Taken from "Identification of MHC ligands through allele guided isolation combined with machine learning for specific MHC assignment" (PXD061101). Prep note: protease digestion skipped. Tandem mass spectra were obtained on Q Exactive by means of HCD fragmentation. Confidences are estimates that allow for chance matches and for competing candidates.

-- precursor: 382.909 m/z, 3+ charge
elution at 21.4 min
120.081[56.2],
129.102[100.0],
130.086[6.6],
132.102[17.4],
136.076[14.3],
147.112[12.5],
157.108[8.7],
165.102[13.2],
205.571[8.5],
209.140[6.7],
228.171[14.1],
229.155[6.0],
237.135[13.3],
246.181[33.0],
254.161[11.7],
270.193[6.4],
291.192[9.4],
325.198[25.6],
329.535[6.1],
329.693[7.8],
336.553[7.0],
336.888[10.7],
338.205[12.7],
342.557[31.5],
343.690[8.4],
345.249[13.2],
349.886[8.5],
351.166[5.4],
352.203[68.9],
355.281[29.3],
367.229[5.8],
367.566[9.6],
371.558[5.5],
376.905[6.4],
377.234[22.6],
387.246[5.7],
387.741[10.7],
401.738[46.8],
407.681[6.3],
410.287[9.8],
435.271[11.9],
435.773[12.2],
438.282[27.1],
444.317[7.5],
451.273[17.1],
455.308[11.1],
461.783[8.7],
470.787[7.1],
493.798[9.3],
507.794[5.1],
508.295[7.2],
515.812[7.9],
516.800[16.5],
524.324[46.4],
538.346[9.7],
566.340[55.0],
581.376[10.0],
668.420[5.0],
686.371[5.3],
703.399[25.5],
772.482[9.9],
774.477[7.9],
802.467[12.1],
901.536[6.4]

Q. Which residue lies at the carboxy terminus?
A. V, that is, valine.

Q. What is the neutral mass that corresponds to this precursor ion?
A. 1145.705 Da = 3 × (m/z − 1.00728).

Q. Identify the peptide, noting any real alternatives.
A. RPALQHVVKV, confident, 99%

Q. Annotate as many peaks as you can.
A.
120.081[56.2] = ?,
129.102[100.0] = ?,
130.086[6.6] = ?,
132.102[17.4] = ?,
136.076[14.3] = ?,
147.112[12.5] = ?,
157.108[8.7] = ?,
165.102[13.2] = ?,
205.571[8.5] = ?,
209.140[6.7] = ?,
228.171[14.1] = y2-H2O,
229.155[6.0] = y2-NH3,
237.135[13.3] = b2-NH3,
246.181[33.0] = y2,
254.161[11.7] = b2,
270.193[6.4] = ?,
291.192[9.4] = y5^2,
325.198[25.6] = b3,
329.535[6.1] = ?,
329.693[7.8] = ?,
336.553[7.0] = ?,
336.888[10.7] = ?,
338.205[12.7] = ?,
342.557[31.5] = ?,
343.690[8.4] = b6-NH3^2,
345.249[13.2] = y3,
349.886[8.5] = ?,
351.166[5.4] = ?,
352.203[68.9] = b6^2,
355.281[29.3] = ?,
367.229[5.8] = ?,
367.566[9.6] = ?,
371.558[5.5] = ?,
376.905[6.4] = precursor-H2O^3,
377.234[22.6] = precursor-NH3^3,
387.246[5.7] = ?,
387.741[10.7] = ?,
401.738[46.8] = b7^2,
407.681[6.3] = ?,
410.287[9.8] = a4,
435.271[11.9] = ?,
435.773[12.2] = ?,
438.282[27.1] = b4,
444.317[7.5] = y4,
451.273[17.1] = b8^2,
455.308[11.1] = ?,
461.783[8.7] = ?,
470.787[7.1] = ?,
493.798[9.3] = ?,
507.794[5.1] = ?,
508.295[7.2] = ?,
515.812[7.9] = ?,
516.800[16.5] = ?,
524.324[46.4] = ?,
538.346[9.7] = a5,
566.340[55.0] = b5,
581.376[10.0] = y5,
668.420[5.0] = ?,
686.371[5.3] = b6-NH3,
703.399[25.5] = b6,
772.482[9.9] = ?,
774.477[7.9] = a7,
802.467[12.1] = b7,
901.536[6.4] = b8

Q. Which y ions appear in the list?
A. y2, y3, y4 and y5.

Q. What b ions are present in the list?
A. b2, b3, b4, b5, b6, b7 and b8.

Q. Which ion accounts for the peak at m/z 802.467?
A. The annotation at m/z 802.467 is b7, which stands for the first 7 residues (RPALQHV), charge 1+.